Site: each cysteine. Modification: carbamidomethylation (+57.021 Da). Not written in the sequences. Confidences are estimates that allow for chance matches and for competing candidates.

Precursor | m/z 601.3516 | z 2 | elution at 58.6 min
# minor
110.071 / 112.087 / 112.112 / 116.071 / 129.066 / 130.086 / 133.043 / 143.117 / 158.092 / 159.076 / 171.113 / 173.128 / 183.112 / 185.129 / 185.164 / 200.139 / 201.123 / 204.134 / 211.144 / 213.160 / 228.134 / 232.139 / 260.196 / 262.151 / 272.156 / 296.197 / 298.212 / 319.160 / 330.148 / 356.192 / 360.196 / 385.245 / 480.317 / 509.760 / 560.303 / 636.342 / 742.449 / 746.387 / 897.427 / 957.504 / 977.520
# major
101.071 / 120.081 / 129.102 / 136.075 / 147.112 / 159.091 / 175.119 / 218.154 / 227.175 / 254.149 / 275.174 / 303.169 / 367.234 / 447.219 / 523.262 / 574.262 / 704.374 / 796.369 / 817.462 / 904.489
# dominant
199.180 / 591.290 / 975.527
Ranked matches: {"LIASLIPMTSR": "99%"}
Calculated monoisotopic mass: 1200.6900 Da | From protein: Transmembrane channel-like protein 5 (TMC5, Q6UXY8) | Position in protein: 353-363 | Protein's organism: Homo sapiens | Neutral mass: 1200.689 Da
Peaks accounted for: 975.527 = y9, 591.290 = y5, 199.180 = a2, 227.175 = b2, 704.374 = y6, 175.119 = y1, 904.489 = y8, 574.262 = y5-NH3, 367.234 = b4-H2O, 817.462 = y7, 173.128 = int(SL-CO), 385.245 = b4, 201.123 = int(SL), 262.151 = y2, 183.112 = int(SL-H2O), 158.092 = y1-NH3, 330.148 = int(PMT), 112.087 = immonium R-NH3, 298.212 = b3, 159.076 = int(AS), 185.129 = int(IA), 211.144 = int(IP), 480.317 = b5-H2O

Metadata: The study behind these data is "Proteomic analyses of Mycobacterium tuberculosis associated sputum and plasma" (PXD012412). Species listed for the study: Mycobacterium tuberculosis and Homo sapiens. Digestion protease: trypsin. Fragmentation: HCD; instrument: Q Exactive.